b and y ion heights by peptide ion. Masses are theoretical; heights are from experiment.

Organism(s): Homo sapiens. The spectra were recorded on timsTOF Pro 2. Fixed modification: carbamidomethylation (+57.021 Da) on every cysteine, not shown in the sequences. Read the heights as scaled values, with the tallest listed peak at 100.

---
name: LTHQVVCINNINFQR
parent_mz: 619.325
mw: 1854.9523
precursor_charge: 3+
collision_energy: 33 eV
x: [303.178,678.393,450.246,579.325,564.289,791.416,480.257,352.198,677.373,1178.573,1065.551,533.279,838.424,905.459,821.418,1018.543,951.508]
abundance: [100,94,75,75,58,56,52,40,38,38,33,33,31,27,24,17,14]
assignment: ["y2","b6","y3","b5","y4","y6","b4","b3","y5","y9","b9","b9^2","b7","y7","y13^2","y8","b8"]

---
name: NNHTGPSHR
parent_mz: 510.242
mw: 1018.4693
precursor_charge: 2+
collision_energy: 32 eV
x: [366.152,905.434,654.332,553.284,791.391,496.263]
abundance: [100,91,81,79,76,60]
assignment: ["b3","y8","y6","y5","y7","y4"]

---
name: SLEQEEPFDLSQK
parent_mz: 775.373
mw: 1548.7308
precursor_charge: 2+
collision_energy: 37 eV
x: [716.310,963.478,587.267,1092.521,960.431,458.225,834.436]
abundance: [100,96,73,71,65,61,38]
assignment: ["b6","y8","b5","y9","b8","b4","y7"]

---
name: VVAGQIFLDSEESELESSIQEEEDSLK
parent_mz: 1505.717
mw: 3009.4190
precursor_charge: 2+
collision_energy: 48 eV
x: [1506.717,715.414,1264.590,591.298,455.261,1504.717,828.498,1177.558,849.384]
abundance: [100,37,33,24,19,15,13,13,5]
assignment: ["y13","b7","y11","y5","b5","b14","b8","y10","y7"]

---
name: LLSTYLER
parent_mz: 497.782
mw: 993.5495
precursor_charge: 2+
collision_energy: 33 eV
x: [768.389,304.162,881.473,681.357,417.246,580.309,578.318]
abundance: [100,65,65,48,38,22,18]
assignment: ["y6","y2","y7","y5","y3","y4","b5"]

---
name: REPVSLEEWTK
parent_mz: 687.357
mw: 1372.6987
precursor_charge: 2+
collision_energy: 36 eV
x: [434.240,805.409,248.160,940.473,1227.600,682.388,563.282,1126.553,569.304,482.272,286.151,692.325,811.431,1217.605]
abundance: [100,76,66,60,50,48,47,46,44,44,33,25,7,7]
assignment: ["y3","y6","y2","b8","b10","b6","y4","b9","b5","b4","b2","y5","b7","y10"]

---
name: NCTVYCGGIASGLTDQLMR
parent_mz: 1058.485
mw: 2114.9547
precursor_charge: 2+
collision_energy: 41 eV
x: [275.081,798.291,419.243,376.129,306.159,1020.514,1318.678,547.302,662.329,1183.487,933.482,763.377,638.260,1096.455,1091.551,475.197,1261.657,855.312,1478.709,1025.418,1641.772]
abundance: [100,88,86,80,75,73,73,66,63,62,53,50,47,47,42,41,39,31,11,10,9]
assignment: ["b2","b6","y3","b3","y2","y9","y13","y4","y5","b11","y8","y6","b5","b10","y10","b4","y12","b7","y14","b9","y15"]

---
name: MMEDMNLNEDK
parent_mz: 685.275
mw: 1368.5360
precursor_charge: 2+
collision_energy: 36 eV
x: [505.225,1238.503,732.352,391.182,392.131,263.088,618.309,865.325,507.158,978.420,863.393,1107.462,1108.411,752.241]
abundance: [100,71,66,65,65,55,38,38,36,34,34,33,18,8]
assignment: ["y4","y10","y6","y3","b3","b2","y5","b7","b4","y8","y7","y9","b9","b6"]

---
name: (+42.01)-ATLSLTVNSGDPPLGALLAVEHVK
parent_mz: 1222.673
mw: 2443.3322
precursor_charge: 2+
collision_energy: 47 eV
x: [328.187,629.350,728.419,682.388,528.303,929.494,1343.805,611.351]
abundance: [100,81,67,52,46,41,40,38]
assignment: ["b3","b6","b7","y6","b5","b9","y13","y5"]

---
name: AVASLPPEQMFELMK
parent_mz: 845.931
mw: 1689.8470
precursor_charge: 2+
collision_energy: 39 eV
x: [329.182,242.150,1249.596,1300.624,391.237,442.266,1152.543,278.153]
abundance: [100,90,89,86,85,73,46,32]
assignment: ["b4","b3","y10","b12","y3","b5","y9","y2"]

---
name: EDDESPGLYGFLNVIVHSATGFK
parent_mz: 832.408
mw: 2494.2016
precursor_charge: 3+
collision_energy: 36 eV
x: [1126.073,1068.560,911.996,576.178,1004.039,1285.726,745.412,959.531,960.523,730.253,1058.599,1172.642]
abundance: [100,94,91,83,81,80,73,73,62,60,45,29]
assignment: ["y21^2","y20^2","y17^2","b5","y19^2","y12","y14^2","y9","y18^2","b7","y10","y11"]

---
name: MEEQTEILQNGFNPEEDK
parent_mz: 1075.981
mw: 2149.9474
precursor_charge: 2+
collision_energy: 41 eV
x: [748.282,518.192,731.321,974.450,1049.453,391.182,861.366,1216.551,1534.684,1177.512,1273.573,878.389,1403.680,617.278,1290.596,1102.509,935.411]
abundance: [100,81,77,61,60,57,57,57,57,56,53,49,48,46,43,30,29]
assignment: ["b6","b4","y6","b8","y9","y3","b7","b10","b13","y10","b11","y7","y12","y5","y11","b9","y8"]